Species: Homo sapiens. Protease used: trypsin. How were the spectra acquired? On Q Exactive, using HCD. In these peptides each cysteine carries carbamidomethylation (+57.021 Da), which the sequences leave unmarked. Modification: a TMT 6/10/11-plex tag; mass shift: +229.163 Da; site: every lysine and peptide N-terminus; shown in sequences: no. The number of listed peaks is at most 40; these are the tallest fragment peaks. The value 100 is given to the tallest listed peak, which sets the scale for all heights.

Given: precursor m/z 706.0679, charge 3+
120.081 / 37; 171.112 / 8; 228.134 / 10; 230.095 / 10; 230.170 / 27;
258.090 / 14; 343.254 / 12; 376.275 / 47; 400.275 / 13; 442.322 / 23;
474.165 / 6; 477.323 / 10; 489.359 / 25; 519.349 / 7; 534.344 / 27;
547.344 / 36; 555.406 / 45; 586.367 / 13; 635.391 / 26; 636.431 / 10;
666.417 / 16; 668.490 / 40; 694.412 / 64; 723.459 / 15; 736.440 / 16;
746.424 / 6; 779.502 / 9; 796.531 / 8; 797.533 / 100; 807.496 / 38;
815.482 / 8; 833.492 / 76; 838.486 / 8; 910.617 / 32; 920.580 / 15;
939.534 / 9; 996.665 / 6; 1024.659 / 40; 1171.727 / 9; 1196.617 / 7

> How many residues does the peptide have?
The peptide is 14 residues long.

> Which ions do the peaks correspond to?
376.275 = y1 +K, 489.359 = y2 +I, 636.431 = y3 +F, 723.459 = y4 +S, 838.486 = y5 +D, 939.534 = y6 +T, 1196.617 = y8 +PC, 400.275 = b2 +GL, 547.344 = b3 +F, 694.412 = b4 +F, 807.496 = b5 +I, 920.580 = b6 +L, 519.349 = a3, 666.417 = a4, 779.502 = a5, 474.165 = PCTD internal, 120.081 = imm F, 230.170 = tag ion

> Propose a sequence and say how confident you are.
#1 GLFFILPCTDSFIK 0.99